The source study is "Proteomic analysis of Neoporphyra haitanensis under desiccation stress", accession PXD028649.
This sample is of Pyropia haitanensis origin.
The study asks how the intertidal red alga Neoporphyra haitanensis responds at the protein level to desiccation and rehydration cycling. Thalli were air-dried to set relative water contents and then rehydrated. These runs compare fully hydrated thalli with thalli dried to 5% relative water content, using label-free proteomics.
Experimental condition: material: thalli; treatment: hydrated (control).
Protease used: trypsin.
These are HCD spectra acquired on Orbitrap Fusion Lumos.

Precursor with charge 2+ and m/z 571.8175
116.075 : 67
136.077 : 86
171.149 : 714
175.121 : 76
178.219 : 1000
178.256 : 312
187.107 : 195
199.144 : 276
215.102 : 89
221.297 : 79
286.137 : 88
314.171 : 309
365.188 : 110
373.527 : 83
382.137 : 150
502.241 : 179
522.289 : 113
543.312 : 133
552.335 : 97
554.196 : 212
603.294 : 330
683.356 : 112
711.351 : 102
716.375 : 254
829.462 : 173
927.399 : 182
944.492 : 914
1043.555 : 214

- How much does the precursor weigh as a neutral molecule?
  Taking the proton mass 1.00728 off the m/z and then multiplying by 2 gives 1141.620 Da.

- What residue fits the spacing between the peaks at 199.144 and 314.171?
  The difference is 115.027, which corresponds to aspartate (D), residue mass 115.027.

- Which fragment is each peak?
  [(365.188, "y3+ +MSK"), (502.241, "y4+ +H"), (603.294, "y5+ +T"), (716.375, "y6+ +I"), (829.462, "y7+ +L"), (944.492, "y8+ +D"), (1043.555, "y9+ +V"), (522.289, "y9++"), (199.144, "b2+ +VV"), (314.171, "b3+ +D"), (171.149, "a2+"), (187.107, "int. VD-CO"), (215.102, "int. VD")]

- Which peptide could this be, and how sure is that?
  VVDLITHMSK, probability 99%

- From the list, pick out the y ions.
  y3, y4, y5, y6, y7, y8 and y9.

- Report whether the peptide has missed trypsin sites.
  Zero.

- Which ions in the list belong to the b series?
  b2 and b3.

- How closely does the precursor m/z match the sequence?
  From the calculated m/z, 571.8155, an error of +3.4 ppm follows.